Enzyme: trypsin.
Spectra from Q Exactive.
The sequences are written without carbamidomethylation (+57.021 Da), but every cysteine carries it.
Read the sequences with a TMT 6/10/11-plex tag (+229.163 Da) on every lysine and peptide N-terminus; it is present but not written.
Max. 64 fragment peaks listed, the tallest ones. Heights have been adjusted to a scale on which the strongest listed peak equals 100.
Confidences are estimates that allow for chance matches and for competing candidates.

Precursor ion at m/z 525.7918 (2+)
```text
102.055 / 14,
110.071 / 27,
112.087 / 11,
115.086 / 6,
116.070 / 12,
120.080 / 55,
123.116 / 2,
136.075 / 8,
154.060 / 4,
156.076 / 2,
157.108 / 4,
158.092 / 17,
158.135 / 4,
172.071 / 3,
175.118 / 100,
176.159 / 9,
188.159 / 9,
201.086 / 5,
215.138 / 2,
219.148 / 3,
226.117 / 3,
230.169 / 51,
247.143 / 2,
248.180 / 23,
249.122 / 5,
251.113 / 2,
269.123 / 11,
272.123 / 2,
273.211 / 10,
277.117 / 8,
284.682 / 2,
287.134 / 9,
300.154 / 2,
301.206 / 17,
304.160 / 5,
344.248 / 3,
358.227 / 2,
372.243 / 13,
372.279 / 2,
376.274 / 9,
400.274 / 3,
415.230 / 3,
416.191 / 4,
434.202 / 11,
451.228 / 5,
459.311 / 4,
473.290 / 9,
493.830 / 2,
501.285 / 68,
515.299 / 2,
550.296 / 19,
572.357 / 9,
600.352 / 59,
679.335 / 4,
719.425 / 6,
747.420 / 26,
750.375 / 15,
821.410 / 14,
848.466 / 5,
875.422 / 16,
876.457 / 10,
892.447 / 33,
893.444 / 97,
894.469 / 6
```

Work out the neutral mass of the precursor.
The expression (m/z − 1.00728) × 2 evaluates to 1049.569 Da.

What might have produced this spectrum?
AAEVFER (confident, 99%)

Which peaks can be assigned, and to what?
102.055 -> imm E, 112.087 -> imm R-NH3, 120.080 -> imm F, 157.108 -> y1-H2O, 158.092 -> y1-NH3, 175.118 -> y1, 201.086 -> AE internal, 219.148 -> VF-CO internal, 230.169 -> tag ion, 247.143 -> VF internal, 249.122 -> FE-CO internal, 273.211 -> a1, 277.117 -> FE internal, 287.134 -> y2-NH3, 300.154 -> AEV internal, 301.206 -> b1, 304.160 -> y2, 344.248 -> a2, 372.243 -> b2, 434.202 -> y3-NH3, 451.228 -> y3, 473.290 -> a3, 501.285 -> b3, 550.296 -> y4, 572.357 -> a4, 600.352 -> b4, 679.335 -> y5, 719.425 -> a5, 747.420 -> b5, 750.375 -> y6, 848.466 -> a6, 876.457 -> b6

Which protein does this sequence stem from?
Cell adhesion molecule-related/down-regulated by oncogenes (V9GVF2), residues 690 to 696.

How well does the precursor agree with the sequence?
Against the calculated m/z of 525.7927, the error is -1.7 ppm.